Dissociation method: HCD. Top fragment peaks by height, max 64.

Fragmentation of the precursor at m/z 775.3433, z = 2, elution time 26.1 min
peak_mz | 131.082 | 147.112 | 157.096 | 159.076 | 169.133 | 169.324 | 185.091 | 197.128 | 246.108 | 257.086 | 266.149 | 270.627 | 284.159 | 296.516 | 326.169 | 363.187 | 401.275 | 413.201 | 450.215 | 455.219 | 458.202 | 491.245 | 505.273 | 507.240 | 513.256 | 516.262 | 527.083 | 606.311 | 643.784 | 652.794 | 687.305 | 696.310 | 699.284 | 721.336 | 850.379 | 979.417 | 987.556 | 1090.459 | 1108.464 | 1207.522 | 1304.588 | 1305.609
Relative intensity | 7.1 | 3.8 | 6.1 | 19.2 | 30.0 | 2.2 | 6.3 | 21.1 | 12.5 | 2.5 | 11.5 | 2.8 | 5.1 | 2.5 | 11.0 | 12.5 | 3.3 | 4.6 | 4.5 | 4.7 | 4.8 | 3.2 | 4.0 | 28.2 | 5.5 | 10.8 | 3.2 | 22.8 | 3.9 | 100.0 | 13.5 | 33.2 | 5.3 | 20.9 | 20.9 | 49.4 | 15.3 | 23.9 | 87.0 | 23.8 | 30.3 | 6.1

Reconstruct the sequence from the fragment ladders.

The 2+ precursor ion, m/z 775.3433, has neutral mass 1548.672 Da.

Starting from water plus a proton (19.018), the y series reads from the C-terminus:
y1 147.112: +128.094 = K
y3 363.187: +216.075 = a gap consistent with D + T, or E + S
y4 450.215: +87.028 = S
y5 507.240: +57.025 = G
y6 606.311: +99.071 = V
y7 721.336: +115.025 = D
y8 850.379: +129.043 = E
y9 979.417: +129.038 = E
y10 1108.464: +129.047 = E
y11 1207.522: +99.058 = V
y12 1304.588: +97.066 = P
What is left from the last y ion to MH+: 245.09 = a gap consistent with M + N

From a start of one proton (1.007), the b ions read from the N-terminal end:
b2 159.076: +158.069 = a gap consistent with A + S, or G + T
b3 246.108: +87.032 = S

The steps fix {158.069}SPVEEEDVGS{216.075}K, where a mass stands for residues that they leave open.

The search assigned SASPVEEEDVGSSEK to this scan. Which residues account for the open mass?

158.069 Da is SA, whose residues add up to 158.069.
216.075 Da is SE, whose residues add up to 216.075.
Calculated mass 1548.679 Da; observed 1548.672 Da.

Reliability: high
Marked peaks: 652.794 = y12++; 1108.464 = y10; 979.417 = y9; 696.310 = y13++; 1304.588 = y12; 169.133 = internal-PV-CO; 507.240 = y5; 1090.459 = y10-H2O; 1207.522 = y11; 606.311 = y6; 197.128 = internal-PV; 721.336 = y7; 850.379 = y8; 159.076 = b2; 687.305 = y13-H2O++; 246.108 = b3; 363.187 = y3; 266.149 = internal-SPV-H2O; 326.169 = internal-PVE; 131.082 = a2; 185.091 = internal-SP; 157.096 = internal-VG; 699.284 = internal-PVEEED; 284.159 = internal-SPV; 413.201 = internal-SPVE; 450.215 = y4; 643.784 = y12-H2O++; 147.112 = y1